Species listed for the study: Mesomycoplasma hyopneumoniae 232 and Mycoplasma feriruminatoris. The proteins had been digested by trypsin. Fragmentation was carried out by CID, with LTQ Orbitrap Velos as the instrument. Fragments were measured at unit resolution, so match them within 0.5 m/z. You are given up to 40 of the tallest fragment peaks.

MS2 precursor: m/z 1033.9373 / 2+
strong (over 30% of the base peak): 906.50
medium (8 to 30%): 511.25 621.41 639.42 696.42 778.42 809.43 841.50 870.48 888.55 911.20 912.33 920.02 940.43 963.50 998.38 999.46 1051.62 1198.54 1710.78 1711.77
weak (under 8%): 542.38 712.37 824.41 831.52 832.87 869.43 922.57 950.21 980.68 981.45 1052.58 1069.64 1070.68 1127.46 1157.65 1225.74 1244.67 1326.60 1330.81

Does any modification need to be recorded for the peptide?
The answer is no.

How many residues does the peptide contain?
It has 20 residues.

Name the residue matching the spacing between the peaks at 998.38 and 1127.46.
Between the peaks lies a gap of 129.08, matching glutamate (E), for which the residue mass is 129.04.

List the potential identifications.
EVKPESAQAESSSSNSNDSN
Estimated probability: 99%
Alternative assignments: none found

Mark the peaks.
{"824.41": "y8", "841.50": "a8", "869.43": "b8", "911.20": "y9", "912.33": "y9 iso1", "920.02": "y18 2+", "922.57": "b9-H2O", "940.43": "b9", "981.45": "y10-NH3", "998.38": "y10", "999.46": "y10 iso1", "1051.62": "b10-H2O", "1069.64": "b10", "1070.68": "b10 iso1", "1127.46": "y11", "1198.54": "y12", "1225.74": "b12-H2O", "1326.60": "y13", "1330.81": "b13", "1710.78": "y17", "1711.77": "y17 iso1"}

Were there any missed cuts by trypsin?
Missed sites: 0.

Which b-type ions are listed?
b8, b9, b10 and b13.